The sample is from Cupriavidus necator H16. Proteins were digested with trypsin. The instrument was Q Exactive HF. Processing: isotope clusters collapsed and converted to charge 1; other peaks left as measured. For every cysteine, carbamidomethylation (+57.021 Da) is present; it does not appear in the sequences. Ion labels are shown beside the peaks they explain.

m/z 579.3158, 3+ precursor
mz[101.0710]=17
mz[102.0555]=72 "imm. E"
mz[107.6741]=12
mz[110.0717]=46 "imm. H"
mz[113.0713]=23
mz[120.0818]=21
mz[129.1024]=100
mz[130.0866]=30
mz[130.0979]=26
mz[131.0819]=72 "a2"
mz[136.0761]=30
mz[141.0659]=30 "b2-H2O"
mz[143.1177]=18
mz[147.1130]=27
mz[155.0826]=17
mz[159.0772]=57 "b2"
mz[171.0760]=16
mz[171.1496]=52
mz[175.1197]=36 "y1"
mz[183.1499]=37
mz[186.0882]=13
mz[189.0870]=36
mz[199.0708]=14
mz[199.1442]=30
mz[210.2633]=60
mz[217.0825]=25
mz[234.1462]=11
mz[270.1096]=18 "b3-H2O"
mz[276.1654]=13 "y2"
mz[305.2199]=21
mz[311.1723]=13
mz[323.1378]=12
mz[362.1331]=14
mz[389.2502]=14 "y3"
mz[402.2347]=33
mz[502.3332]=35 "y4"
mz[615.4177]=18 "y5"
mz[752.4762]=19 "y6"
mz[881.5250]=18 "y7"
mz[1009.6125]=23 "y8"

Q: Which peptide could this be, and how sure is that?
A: ASEGGDPIKEHLLITR
Conf.: almost certain, 99%

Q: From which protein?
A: Septum site-determining protein MinD (minD, Q0KFI4), residues 167 to 182.

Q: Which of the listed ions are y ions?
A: y1, y2, y3, y4, y5, y6, y7 and y8.

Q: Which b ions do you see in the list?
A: b2.

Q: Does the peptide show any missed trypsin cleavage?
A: 1 missed, following K9.